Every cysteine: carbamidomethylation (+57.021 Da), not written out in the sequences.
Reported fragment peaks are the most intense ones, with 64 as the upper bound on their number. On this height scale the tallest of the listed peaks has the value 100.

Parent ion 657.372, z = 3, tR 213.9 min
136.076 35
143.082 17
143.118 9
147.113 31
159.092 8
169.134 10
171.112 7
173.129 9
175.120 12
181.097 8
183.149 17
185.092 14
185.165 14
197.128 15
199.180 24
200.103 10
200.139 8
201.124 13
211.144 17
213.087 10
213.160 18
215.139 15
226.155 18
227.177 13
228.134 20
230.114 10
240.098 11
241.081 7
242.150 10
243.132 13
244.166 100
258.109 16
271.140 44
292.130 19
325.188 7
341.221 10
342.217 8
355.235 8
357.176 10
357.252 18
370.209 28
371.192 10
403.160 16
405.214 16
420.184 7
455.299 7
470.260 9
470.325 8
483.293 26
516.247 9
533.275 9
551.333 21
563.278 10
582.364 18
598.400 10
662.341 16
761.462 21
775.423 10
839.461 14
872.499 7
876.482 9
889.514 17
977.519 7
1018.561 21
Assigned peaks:
- 147.113: y1 +K
- 244.166: y2 +P
- 357.252: y3 +L
- 598.400: y5 +QL
- 761.462: y6 +Y
- 889.514: y7 +Q
- 1018.561: y8 +E
- 143.082: b2 +AA
- 271.140: b3 +Q
- 370.209: b4 +V
- 483.293: b5 +L
- 582.364: b6 +V
- 839.461: b8 +QE
- 226.155: y2-H2O
- 872.499: y7-NH3
- 455.299: a5
- 183.149: internal LP-CO
- 185.165: internal VL-CO
- 199.180: internal LL-CO
- 200.103: internal AQ
- 200.139: internal QV-CO
- 211.144: internal LP
- 213.160: internal VL
- 215.139: internal EL-CO
- 227.177: internal LL
- 228.134: internal QV
- 230.114: internal QE-CO
- 240.098: internal QE-H2O
- 242.150: internal QL
- 243.132: internal EL
- 258.109: internal QE
- 292.130: internal QY
- 341.221: internal QVL
- 355.235: internal QLL
- 357.176: internal VQE
- 371.192: internal QEL
- 405.214: internal YQL
- 470.260: internal LVQE
- 533.275: internal QYQL
- 136.076: Y immonium
Peptide: AAQVLVQELEQYQLLPK 99%
Calculated mass: 1969.0884 Da; Intensity explained: 75%; Order not fixed by the main ion series: Q7-E8, Q13-L14

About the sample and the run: Sample source (organism): Homo sapiens. Sample details: material: cell line; strain: OVCAR5. Protease for the digest: trypsin. Ion dissociation was performed by HCD.